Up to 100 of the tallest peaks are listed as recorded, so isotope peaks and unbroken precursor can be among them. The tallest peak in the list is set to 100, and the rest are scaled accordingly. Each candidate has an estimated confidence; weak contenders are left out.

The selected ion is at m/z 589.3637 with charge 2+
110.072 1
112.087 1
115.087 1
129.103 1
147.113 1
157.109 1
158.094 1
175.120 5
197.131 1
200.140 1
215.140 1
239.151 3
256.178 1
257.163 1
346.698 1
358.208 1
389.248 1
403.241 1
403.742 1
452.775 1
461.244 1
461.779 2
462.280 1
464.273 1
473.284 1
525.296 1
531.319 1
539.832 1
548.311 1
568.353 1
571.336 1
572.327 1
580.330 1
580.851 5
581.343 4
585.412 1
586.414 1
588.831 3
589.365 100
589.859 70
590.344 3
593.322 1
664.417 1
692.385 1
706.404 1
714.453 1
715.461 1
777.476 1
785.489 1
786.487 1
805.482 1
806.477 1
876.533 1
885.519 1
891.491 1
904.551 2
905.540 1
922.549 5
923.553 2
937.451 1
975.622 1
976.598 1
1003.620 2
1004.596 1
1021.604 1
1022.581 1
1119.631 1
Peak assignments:
110.072 → immonium H
112.087 → immonium R-NH3
157.109 → y1-H2O
158.094 → y1-NH3
175.120 → y1
239.151 → b2-NH3
256.178 → b2
257.163 → y2-NH3
346.698 → b6++
403.241 → b7++
403.742 → b7++ isotope
452.775 → b8++
461.779 → y8++
462.280 → y8++ isotope
464.273 → b4
531.319 → y9-NH3++
539.832 → y9++
580.851 → precursor-NH3++
585.412 → y5
586.414 → y5 isotope
589.365 → precursor++
593.322 → b5
692.385 → b6
714.453 → y6
715.461 → y6 isotope
777.476 → a7
785.489 → y7
786.487 → y7 isotope
805.482 → b7
904.551 → b8
905.540 → y8-NH3
922.549 → y8
923.553 → y8 isotope
975.622 → a9
1003.620 → b9
Peptide: VRHAEVIVVR
Probability: 0.99
Molecular formula: C52H92N18O13
Theoretical neutral mass: 1176.7091 Da
Precursor error: +3.2 ppm
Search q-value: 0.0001

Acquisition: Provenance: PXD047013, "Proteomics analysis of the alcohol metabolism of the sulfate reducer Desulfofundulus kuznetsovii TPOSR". Sample species: Desulfofundulus sp. TPOSR. Recorded for this sample: strain: TPOSR (DSM 110707); genome: GCF_011393055.1; material: cells; treatment: lactate (20 mM) as electron donor; time: mid-exponential phase. Digestion: trypsin. Fragmentation by HCD; spectra measured on Orbitrap Exploris 480.